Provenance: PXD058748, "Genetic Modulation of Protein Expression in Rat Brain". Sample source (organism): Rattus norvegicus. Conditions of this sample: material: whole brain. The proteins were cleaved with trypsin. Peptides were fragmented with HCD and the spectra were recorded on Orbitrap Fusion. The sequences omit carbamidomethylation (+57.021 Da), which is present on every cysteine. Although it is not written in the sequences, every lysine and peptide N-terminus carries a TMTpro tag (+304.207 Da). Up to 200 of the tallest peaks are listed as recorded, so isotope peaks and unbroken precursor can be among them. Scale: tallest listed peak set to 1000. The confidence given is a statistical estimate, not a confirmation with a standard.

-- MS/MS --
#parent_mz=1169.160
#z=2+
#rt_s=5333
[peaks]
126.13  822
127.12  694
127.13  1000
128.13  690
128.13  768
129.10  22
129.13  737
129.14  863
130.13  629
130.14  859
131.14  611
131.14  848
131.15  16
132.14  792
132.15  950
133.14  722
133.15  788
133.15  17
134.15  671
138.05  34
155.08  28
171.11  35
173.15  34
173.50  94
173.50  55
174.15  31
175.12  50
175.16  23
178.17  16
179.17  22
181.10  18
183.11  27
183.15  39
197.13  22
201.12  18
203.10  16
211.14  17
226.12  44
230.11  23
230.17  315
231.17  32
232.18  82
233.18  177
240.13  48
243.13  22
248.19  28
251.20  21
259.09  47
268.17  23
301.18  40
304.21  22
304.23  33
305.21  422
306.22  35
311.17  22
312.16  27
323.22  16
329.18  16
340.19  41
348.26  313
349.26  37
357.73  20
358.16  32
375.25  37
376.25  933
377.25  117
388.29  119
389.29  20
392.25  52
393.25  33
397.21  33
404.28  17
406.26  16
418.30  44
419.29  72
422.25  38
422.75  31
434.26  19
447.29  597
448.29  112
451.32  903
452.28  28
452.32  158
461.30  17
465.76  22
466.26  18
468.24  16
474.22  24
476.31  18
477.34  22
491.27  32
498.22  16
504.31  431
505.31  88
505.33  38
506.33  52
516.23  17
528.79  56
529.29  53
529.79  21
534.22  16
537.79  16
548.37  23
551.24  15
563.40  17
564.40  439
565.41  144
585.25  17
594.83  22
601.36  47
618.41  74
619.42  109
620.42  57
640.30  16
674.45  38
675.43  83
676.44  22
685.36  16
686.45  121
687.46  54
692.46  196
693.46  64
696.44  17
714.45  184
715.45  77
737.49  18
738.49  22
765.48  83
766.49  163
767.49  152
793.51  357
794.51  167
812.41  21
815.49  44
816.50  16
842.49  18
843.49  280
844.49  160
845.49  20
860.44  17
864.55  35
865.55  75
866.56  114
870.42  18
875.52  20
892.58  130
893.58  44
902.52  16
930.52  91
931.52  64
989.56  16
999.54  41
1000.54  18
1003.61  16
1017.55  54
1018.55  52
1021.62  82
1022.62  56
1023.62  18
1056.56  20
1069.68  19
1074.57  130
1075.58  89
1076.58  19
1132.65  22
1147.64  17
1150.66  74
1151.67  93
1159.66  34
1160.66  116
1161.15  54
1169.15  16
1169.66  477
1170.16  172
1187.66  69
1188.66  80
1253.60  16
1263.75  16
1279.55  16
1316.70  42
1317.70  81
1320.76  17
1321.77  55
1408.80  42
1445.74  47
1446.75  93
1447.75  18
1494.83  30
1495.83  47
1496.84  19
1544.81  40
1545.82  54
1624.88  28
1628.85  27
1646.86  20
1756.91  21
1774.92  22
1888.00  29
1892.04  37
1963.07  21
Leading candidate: AAGPLESSGIEEVTQLK
Probability correct: 0.99
Chemical formula: C90[13C]14H175N21[15N]4O34 | Calculated monoisotopic mass: 2336.3084 Da | Intensity explained: 82% | Taxon: Rattus norvegicus | Observed mass: 2336.305 Da
Assignments: 126.13 reporter, 127.12 reporter, 127.13 reporter, 128.13 reporter, 128.13 reporter, 129.13 reporter, 129.14 reporter, 130.13 reporter, 130.14 reporter, 131.14 reporter, 131.14 reporter, 131.15 reporter, 132.14 reporter, 132.15 reporter, 133.14 reporter, 133.15 reporter, 133.15 reporter, 134.15 reporter, 155.08 int(GP), 171.11 int(GI), 183.11 int(VT-H2O), 183.15 int(PL-CO), 201.12 int(VT), 211.14 int(PL), 226.12 int(AGP), 230.11 int(TQ), 243.13 int(LE), 259.09 int(EE), 268.17 int(GPL), 305.21 cleaved tag, 306.22 cleaved tag 13C, 311.17 int(VTQ-H2O), 329.18 int(VTQ), 340.19 int(PLE), 348.26 a(1), 349.26 a(1) 13C, 358.16 int(EEV), 376.25 b(1), 377.25 b(1) 13C, 397.21 int(GPLE), 419.29 a(2), 447.29 b(2), 448.29 b(2) 13C, 451.32 y(1), 452.32 y(1) 13C, 476.31 a(3), 504.31 b(3), 505.31 b(3) 13C, 564.40 y(2), 565.41 y(2) 13C, 601.36 b(4), 674.45 y(3)-H2O, 675.43 y(3)-NH3, 676.44 y(3)-NH3 13C, 686.45 a(5), 687.46 a(5) 13C, 692.46 y(3), 693.46 y(3) 13C, 696.44 b(5)-H2O, 714.45 b(5), 715.45 b(5) 13C, 793.51 y(4), 794.51 y(4) 13C, 815.49 a(6), 816.50 a(6) 13C, 843.49 b(6), 844.49 b(6) 13C, 845.49 b(6) 13C2, 892.58 y(5), 893.58 y(5) 13C, 902.52 a(7), 930.52 b(7), 931.52 b(7) 13C, 989.56 a(8), 999.54 b(8)-H2O, 1000.54 b(8)-H2O 13C, 1003.61 y(6)-H2O, 1017.55 b(8), 1018.55 b(8) 13C, 1021.62 y(6), 1022.62 y(6) 13C, 1023.62 y(6) 13C2, 1056.56 b(9)-H2O, 1074.57 b(9), 1075.58 b(9) 13C, 1076.58 b(9) 13C2, 1132.65 y(7)-H2O, 1150.66 y(7), 1151.67 y(7) 13C, 1159.66 a(10), 1169.15 prec 2+, 1187.66 b(10), 1188.66 b(10) 13C, 1263.75 y(8), 1316.70 b(11), 1320.76 y(9), 1445.74 b(12), 1494.83 y(11), 1495.83 y(11) 13C, 1496.84 y(11) 13C2, 1544.81 b(13), 1545.82 b(13) 13C